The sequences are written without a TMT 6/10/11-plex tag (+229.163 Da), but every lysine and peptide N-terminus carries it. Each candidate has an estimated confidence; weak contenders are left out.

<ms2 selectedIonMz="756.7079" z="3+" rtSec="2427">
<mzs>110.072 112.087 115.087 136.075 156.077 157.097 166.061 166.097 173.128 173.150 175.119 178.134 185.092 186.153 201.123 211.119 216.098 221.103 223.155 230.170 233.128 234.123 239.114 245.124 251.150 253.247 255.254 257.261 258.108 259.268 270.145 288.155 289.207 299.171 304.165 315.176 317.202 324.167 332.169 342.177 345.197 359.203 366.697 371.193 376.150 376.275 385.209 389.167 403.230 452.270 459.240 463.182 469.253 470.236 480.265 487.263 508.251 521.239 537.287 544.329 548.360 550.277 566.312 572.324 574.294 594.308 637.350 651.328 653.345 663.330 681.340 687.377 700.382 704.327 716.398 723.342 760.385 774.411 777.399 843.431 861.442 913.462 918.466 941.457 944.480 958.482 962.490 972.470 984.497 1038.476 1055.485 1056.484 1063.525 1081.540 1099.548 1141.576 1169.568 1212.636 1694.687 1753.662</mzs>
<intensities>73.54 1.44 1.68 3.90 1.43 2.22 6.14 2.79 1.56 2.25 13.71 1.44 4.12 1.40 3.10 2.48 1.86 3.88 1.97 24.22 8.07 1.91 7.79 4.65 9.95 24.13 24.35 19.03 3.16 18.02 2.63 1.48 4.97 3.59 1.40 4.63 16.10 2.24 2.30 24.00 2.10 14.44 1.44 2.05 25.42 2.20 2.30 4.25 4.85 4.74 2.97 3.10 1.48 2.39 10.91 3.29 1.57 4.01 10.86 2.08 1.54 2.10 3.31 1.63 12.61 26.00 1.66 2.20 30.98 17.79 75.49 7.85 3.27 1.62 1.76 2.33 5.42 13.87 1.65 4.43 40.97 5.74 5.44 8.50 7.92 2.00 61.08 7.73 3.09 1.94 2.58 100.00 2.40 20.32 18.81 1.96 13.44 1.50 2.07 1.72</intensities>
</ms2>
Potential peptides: {"SYGGSPYDIHTSSLSQPSR": "99%"}
PTMs: only the fixed ones
Precursor mass error: -0.1 ppm
Share of listed intensity explained: 79%
Backbone bonds with an ion: 16 of 18
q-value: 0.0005
Source protein: Oleosin (KIW84_050867, A0A9D4WKG4)
Measured neutral mass: 2267.102 Da
Cleavage: one end was not made by the enzyme
Order not shown by the fragments: P6-Y7, P17-S18
Peak labels:
  110.072 Imm-H
  112.087 Imm-R-NH3
  136.075 Imm-Y
  157.097 internal SP-CO
  173.128 internal SL-CO
  175.119 y(1)
  185.092 internal SP
  201.123 internal SL
  211.119 internal HT-CO
  216.098 internal SQ
  221.103 internal HT-H2O
  223.155 internal IH-CO
  230.170 cleaved tag
  239.114 internal HT
  245.124 y(2)-NH3
  251.150 internal IH
  270.145 internal SSL-H2O
  288.155 internal SSL
  289.207 a(1)
  317.202 b(1)
  342.177 y(3)-NH3
  359.203 y(3)
  376.150 internal PYD
  452.270 a(2)
  463.182 internal SPYD
  469.253 y(4)-H2O
  470.236 y(4)-NH3
  480.265 b(2)
  487.263 y(4)
  537.287 b(3)
  550.277 y(10)++
  566.312 a(4)
  574.294 y(5)
  594.308 b(4)
  653.345 a(5)
  663.330 b(5)-H2O
  681.340 b(5)
  687.377 y(6)
  760.385 b(6)-H2O
  774.411 y(7)
  843.431 y(8)-H2O
  861.442 y(8)
  913.462 a(7)
  941.457 b(7)
  944.480 y(9)-H2O
  962.490 y(9)
  1038.476 b(8)-H2O
  1056.484 b(8)
  1081.540 y(10)-H2O
  1099.548 y(10)
  1141.576 a(9)
  1169.568 b(9)
  1212.636 y(11)

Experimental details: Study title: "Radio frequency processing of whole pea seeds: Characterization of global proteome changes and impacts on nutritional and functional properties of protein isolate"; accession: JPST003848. This one is from Lathyrus oleraceus subsp. oleraceus. Sample conditions: material: seed protein isolate. The digestion used trypsin. For these measurements the instrument was Q Exactive.